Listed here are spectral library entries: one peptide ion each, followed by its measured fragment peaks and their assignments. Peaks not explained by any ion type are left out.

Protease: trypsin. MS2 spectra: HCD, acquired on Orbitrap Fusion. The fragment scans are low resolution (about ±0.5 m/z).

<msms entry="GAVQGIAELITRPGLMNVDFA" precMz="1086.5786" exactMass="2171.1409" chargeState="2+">
<mz>1647.81 1646.76 1575.70 1447.71 1446.75 1334.58 1333.58 1289.62 1221.60 1220.59 1210.59 1209.56 1119.51 964.46 963.36 839.33 698.36 526.22 498.18 413.20 228.10 129.04</mz>
<ab>229 409 299 245 309 184 457 169 160 346 363 999 310 183 360 232 150 244 166 235 366 326</ab>
<annotation>"y15 M+1" "y15" "y14" "y13 M+1" "y13" "y12 M+1" "y12" "b13-NH3" "y11 M+1" "y11" "b12 M+1" "b12" "y10" "y9 M+1" "y9" "b9" "a8" "b6" "a6" "b5" "b3" "b2"</annotation>
</msms>
Confidence in the match: firm, 99%